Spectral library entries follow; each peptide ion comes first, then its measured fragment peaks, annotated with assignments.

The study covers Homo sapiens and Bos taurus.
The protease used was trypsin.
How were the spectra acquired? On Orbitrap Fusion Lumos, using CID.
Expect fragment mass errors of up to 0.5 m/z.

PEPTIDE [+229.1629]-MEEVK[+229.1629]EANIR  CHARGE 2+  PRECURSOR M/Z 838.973
Mz 471.27 Int 297 (y6-H2O++)
Mz 473.20 Int 438 (y4)
Mz 474.19 Int 320
Mz 490.20 Int 368 (b2)
Mz 537.17 Int 347
Mz 568.27 Int 430
Mz 594.27 Int 223
Mz 594.78 Int 197
Mz 619.22 Int 479 (b3)
Mz 636.22 Int 260
Mz 669.21 Int 180
Mz 671.33 Int 443
Mz 678.25 Int 293
Mz 682.32 Int 215
Mz 691.30 Int 192
Mz 695.73 Int 262
Mz 696.19 Int 187
Mz 710.17 Int 197
Mz 718.27 Int 303 (b4)
Mz 736.32 Int 202
Mz 737.80 Int 224
Mz 738.24 Int 187
Mz 751.77 Int 858
Mz 752.27 Int 420
Mz 752.81 Int 358
Mz 760.28 Int 302
Mz 760.76 Int 668
Mz 761.33 Int 658
Mz 761.79 Int 343
Mz 762.32 Int 269
Mz 786.33 Int 261
Mz 805.75 Int 270
Mz 806.25 Int 276
Mz 806.74 Int 218
Mz 808.84 Int 999
Mz 809.34 Int 457
Mz 809.81 Int 310
Mz 811.33 Int 538
Mz 820.38 Int 195
Mz 820.78 Int 200
Mz 821.29 Int 522
Mz 821.82 Int 232
Mz 822.35 Int 719
Mz 829.80 Int 560 (p-H2O++)
Mz 830.32 Int 593
Mz 830.82 Int 223
Mz 959.39 Int 251 (y6)
Mz 1041.36 Int 378
Mz 1042.38 Int 211
Mz 1058.47 Int 524 (y7)
Mz 1140.38 Int 853
Mz 1141.38 Int 296
Mz 1187.50 Int 229 (y8 or b6-NH3)
Mz 1188.49 Int 204
Mz 1204.48 Int 451 (b6)
Mz 1205.44 Int 305 (b6 isotope)
Mz 1298.41 Int 188
Mz 1502.55 Int 220
Mz 1503.58 Int 247
Mz 1519.52 Int 302
Mz 1520.54 Int 768
Mz 1521.48 Int 428
Mz 1522.52 Int 557
Mz 1523.55 Int 236
Certainty: 95%

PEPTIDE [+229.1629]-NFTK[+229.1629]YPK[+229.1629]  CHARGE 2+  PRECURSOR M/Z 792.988
Mz 230.10 Int 168
Mz 344.15 Int 136 (b1)
Mz 376.22 Int 293 (y1)
Mz 377.17 Int 118
Mz 463.19 Int 127 (a2)
Mz 473.26 Int 999 (y2)
Mz 474.24 Int 348 (y2 isotope)
Mz 475.22 Int 103
Mz 491.14 Int 136 (b2)
Mz 529.26 Int 119
Mz 543.25 Int 105
Mz 548.25 Int 99
Mz 549.22 Int 97
Mz 557.23 Int 143
Mz 592.22 Int 132 (b3)
Mz 621.25 Int 127 (y6++)
Mz 621.73 Int 174
Mz 636.29 Int 376 (y3)
Mz 637.29 Int 223
Mz 714.31 Int 216
Mz 714.81 Int 203
Mz 715.34 Int 401
Mz 715.79 Int 410
Mz 716.29 Int 290
Mz 716.80 Int 130
Mz 757.31 Int 117
Mz 761.79 Int 145
Mz 764.39 Int 170
Mz 770.85 Int 185
Mz 771.45 Int 477
Mz 775.32 Int 282
Mz 776.29 Int 264
Mz 783.83 Int 126 (p-H2O++)
Mz 784.32 Int 279
Mz 784.85 Int 314 (p-NH3++)
Mz 785.35 Int 175
Mz 916.57 Int 160
Mz 917.09 Int 266
Mz 949.41 Int 484 (b4)
Mz 950.40 Int 324 (b4 isotope)
Mz 960.40 Int 223
Mz 993.47 Int 180 (y4)
Mz 994.51 Int 213
Mz 1059.47 Int 112
Mz 1084.45 Int 124
Mz 1085.45 Int 193
Mz 1094.46 Int 162 (b5-H2O or y5)
Mz 1095.51 Int 212 (b5-NH3)
Mz 1112.46 Int 817 (b5)
Mz 1113.49 Int 669 (b5 isotope)
Mz 1114.47 Int 208
Mz 1241.52 Int 120
Mz 1355.56 Int 99
Mz 1356.53 Int 208
Mz 1357.57 Int 100
Mz 1413.56 Int 105
Mz 1426.56 Int 140
Mz 1427.56 Int 461
Mz 1428.60 Int 493
Mz 1429.56 Int 758
Mz 1430.56 Int 818
Mz 1431.59 Int 601
Mz 1432.55 Int 276
Mz 1433.53 Int 105
Certainty: 99%